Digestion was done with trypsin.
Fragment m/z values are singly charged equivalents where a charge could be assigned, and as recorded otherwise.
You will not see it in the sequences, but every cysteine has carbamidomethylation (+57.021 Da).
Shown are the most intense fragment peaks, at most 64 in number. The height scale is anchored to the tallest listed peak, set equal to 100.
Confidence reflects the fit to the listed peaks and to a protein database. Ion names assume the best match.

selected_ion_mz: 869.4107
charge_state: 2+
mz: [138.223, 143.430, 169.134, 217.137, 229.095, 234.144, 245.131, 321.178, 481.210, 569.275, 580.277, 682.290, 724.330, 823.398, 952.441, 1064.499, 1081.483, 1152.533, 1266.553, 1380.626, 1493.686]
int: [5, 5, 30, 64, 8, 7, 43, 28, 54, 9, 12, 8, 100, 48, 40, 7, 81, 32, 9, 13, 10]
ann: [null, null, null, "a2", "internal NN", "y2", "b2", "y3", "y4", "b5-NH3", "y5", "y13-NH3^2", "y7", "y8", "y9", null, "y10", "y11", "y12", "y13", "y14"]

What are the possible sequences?
IMLNNAEEVGSVCSSK
Est. probability: 0.99